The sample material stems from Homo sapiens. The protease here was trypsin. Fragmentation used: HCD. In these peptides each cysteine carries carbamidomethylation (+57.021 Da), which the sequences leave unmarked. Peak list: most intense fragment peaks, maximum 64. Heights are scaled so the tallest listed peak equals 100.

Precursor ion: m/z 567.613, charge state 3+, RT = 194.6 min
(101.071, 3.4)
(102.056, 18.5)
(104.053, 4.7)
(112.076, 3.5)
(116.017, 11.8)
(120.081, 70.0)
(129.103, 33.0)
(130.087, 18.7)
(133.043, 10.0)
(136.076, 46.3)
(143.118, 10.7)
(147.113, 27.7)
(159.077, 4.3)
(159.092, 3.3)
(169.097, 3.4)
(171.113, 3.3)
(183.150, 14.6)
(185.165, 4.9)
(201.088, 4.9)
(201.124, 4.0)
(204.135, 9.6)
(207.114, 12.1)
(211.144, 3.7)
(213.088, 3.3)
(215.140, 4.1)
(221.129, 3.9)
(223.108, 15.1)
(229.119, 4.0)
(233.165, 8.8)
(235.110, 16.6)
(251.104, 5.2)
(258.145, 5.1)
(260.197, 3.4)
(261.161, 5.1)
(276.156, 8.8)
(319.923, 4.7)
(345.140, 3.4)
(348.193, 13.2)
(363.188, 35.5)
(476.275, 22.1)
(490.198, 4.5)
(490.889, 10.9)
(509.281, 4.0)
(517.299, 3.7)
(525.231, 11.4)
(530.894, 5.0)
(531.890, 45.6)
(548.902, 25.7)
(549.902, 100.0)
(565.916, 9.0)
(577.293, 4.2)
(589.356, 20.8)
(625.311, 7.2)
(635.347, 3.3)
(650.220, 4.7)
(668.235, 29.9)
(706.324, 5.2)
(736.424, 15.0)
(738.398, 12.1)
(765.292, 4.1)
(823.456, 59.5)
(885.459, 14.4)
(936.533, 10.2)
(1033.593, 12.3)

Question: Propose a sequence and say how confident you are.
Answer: YSAADCPLSFLISEK (99%)

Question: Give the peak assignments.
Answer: y1 (147.113) | y2 (276.156) | y3 (363.188) | y4 (476.275) | y5 (589.356) | y6 (736.424) | y7 (823.456) | y8 (936.533) | y9 (1033.593) | y9²⁺ (517.299) | b2 (251.104) | b6 (668.235) | b7 (765.292) | y1-H2O (129.103) | y1-NH3 (130.087) | y2-H2O (258.145) | b5-H2O (490.198) | b6-H2O (650.220) | a2 (223.108) | internal SA (159.077) | internal PL-CO (183.150) | internal LS (201.124) | internal SF-CO (207.114) | internal PL (211.144) | internal FL-CO (233.165) | internal SF (235.110) | internal FL (261.161) | internal SAAD (345.140) | internal LSF (348.193) | immonium E (102.056) | immonium F (120.081) | immonium C(cam) (133.043) | immonium Y (136.076)

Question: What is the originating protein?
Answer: Transcription regulator protein BACH1 (BACH1, O14867), residues 641 to 655.

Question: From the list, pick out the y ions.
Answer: y1, y2, y3, y4, y5, y6, y7, y8 and y9.